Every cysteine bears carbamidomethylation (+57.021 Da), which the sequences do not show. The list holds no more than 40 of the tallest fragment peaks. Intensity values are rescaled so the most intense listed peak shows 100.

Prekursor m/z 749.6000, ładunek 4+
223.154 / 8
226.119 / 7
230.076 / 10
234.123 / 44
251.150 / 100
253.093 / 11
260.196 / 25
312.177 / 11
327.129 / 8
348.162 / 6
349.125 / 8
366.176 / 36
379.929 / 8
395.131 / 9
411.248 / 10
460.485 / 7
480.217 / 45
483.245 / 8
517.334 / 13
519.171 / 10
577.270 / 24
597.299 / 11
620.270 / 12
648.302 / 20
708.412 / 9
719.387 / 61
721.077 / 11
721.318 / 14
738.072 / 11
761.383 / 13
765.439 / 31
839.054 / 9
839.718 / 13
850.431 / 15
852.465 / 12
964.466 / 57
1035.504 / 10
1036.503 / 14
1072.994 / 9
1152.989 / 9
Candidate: LHDNPLTDENKEHEADTANMSDKELK at M+1 90%
Modifications: none; Elemental formula: C123H196N36O49S; Calculated monoisotopic mass: 2993.3673 Da; Measured neutral mass: 2994.371 Da (M+1 peak)
Labelled peaks: 260.196 [y2], 517.334 [y4], 719.387 [y6], 850.431 [y7], 964.466 [y8], 1035.504 [y9], 839.054 [y22^3], 721.077 [y25^4], 251.150 [b2], 366.176 [b3], 480.217 [b4], 577.270 [b5], 620.270 [b16^3], 1072.994 [b19^2], 348.162 [b3-18], 223.154 [a2], 230.076 [int(DN)], 253.093 [int(HD)], 327.129 [int(DNP)], 1036.503 [y9 iso1]

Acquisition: Sample species: Homo sapiens. Sample conditions: material: cultured cells; fraction: HILIC fraction 13. The protease used was trypsin. Acquired with HCD fragmentation.